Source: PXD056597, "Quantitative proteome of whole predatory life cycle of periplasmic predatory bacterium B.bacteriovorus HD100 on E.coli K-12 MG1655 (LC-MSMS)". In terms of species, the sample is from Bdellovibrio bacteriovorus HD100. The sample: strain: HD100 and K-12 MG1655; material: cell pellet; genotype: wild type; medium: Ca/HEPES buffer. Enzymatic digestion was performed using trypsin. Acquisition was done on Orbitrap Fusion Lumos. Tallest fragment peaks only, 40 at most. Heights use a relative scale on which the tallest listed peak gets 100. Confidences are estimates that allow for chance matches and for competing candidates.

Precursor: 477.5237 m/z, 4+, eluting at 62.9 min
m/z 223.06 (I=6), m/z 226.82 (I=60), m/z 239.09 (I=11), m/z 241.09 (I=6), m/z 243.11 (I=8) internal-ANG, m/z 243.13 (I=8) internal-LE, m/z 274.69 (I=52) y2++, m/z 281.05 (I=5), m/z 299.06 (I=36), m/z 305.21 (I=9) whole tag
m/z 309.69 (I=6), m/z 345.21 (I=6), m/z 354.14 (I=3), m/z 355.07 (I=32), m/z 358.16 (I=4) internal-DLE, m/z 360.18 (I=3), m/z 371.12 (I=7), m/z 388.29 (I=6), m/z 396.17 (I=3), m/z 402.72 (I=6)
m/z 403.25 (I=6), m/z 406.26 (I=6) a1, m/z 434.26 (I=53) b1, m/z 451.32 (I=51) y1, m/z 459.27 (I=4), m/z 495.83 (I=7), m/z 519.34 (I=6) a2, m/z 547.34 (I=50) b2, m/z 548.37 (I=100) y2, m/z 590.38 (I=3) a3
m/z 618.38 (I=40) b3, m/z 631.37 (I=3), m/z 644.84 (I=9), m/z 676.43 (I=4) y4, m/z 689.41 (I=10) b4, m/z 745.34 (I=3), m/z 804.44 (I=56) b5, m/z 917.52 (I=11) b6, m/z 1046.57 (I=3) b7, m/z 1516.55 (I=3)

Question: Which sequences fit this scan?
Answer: [TMTpro]-EIAADLEANGAPK[TMTpro]
Confidence: 99%

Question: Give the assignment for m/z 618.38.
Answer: The peak at m/z 618.38 is the ion b3, which here means the first 3 residues (EIA), charge 1+.

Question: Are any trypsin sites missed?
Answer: No site was missed.

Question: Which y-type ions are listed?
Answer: y1, y2 and y4.